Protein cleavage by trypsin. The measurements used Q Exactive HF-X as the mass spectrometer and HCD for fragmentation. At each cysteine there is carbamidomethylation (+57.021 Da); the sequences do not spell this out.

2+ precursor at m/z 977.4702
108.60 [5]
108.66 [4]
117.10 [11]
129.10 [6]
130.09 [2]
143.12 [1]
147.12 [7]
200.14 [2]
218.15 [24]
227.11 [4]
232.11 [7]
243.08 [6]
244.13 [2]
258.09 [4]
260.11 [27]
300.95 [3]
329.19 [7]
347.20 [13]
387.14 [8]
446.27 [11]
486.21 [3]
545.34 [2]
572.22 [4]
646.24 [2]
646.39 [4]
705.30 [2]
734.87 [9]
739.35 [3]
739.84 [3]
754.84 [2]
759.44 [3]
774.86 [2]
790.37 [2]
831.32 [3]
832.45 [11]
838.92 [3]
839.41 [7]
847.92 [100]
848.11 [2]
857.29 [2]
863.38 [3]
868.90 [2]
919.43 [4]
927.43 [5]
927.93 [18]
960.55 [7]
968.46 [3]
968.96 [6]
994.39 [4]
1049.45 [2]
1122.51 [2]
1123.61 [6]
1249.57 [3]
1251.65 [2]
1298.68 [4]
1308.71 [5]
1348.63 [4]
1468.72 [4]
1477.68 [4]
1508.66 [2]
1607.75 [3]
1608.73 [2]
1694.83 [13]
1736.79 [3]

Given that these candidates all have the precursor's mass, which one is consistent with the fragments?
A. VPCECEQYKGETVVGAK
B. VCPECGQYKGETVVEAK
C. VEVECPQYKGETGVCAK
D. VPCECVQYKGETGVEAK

B, which is VCPECGQYKGETVVEAK. The number of matched b and y ions is 9 for A, 25 for B, 7 for C and 14 for D.

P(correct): 99%
Ions assigned:
147.12  y1
218.15  y2
347.20  y3
446.27  y4
545.34  y5
646.39  y6
832.45  y8
960.55  y9
1123.61  y10
1308.71  y12
1468.72  y13
734.87  y13++
1694.83  y15
847.92  y15++
927.93  y16++
260.11  b2
486.21  b4
646.24  b5
831.32  b7
994.39  b8
705.30  b12++
1508.66  b13
754.84  b13++
1607.75  b14
1736.79  b15
868.90  b15++
129.10  y1-H2O
130.09  y1-NH3
200.14  y2-H2O
329.19  y3-H2O
838.92  y15-H2O++
839.41  y15-NH3++
919.43  y16-NH3++
232.11  a2
968.46  precursor-H2O++
968.96  precursor-NH3++
227.11  int. PE
258.09  int. CP
387.14  int. CPE
572.22  int. PECGQ